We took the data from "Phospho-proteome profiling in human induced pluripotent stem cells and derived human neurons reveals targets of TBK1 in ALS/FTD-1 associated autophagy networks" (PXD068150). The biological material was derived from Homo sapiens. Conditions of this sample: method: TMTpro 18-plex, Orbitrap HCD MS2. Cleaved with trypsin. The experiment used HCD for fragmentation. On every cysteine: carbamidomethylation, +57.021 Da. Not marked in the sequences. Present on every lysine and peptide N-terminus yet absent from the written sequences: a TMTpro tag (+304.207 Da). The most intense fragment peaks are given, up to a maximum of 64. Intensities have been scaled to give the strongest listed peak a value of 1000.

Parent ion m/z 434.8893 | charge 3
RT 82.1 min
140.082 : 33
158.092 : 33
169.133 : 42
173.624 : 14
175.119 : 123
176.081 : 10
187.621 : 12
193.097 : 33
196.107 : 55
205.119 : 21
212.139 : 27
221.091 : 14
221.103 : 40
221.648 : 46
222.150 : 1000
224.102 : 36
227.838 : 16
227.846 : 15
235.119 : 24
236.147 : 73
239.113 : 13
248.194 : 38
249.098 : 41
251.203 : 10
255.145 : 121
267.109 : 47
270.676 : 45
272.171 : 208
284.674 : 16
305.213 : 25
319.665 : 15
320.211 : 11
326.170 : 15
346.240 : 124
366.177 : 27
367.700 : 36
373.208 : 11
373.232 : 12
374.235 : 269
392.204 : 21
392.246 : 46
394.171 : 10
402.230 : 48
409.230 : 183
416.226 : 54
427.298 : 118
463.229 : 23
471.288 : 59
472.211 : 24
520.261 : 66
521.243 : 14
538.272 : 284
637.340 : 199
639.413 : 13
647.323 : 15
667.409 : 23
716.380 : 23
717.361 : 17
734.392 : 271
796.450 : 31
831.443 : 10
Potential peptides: {"S[Phospho]PPVEHPR": 0.99}
Modifications: phosphorylation on S1
Formula: C48[13C]7H89N14[15N]2O18P
Share of listed intensity explained: 48%
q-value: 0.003
From protein: Proline and serine-rich protein 2 (PROSER2, Q86WR7)
Protein's organism: Homo sapiens
Termini: one end was not made by the enzyme
Residues whose order the peaks leave open: none
Peaks accounted for: 158.092: y1-NH3; 175.119: y1; 205.119: y3++; 235.119: int HP; 239.113: int EH-CO; 249.098: int EH-H2O; 255.145: y2-NH3; 267.109: int EH; 272.171: y2; 305.213: intact tag; 326.170: int PVE; 366.177: int VEH; 367.700: y6++; 392.204: y3-NH3; 402.230: prec-H3PO4+++; 409.230: y3; 416.226: y7++; 463.229: int PVEH; 471.288: b2-H3PO4; 472.211: b1; 520.261: y4-H2O; 521.243: y4-NH3; 538.272: y4; 637.340: y5; 667.409: b4-H3PO4; 716.380: y6-H2O; 717.361: y6-NH3; 734.392: y6; 796.450: b5-H3PO4; 831.443: y7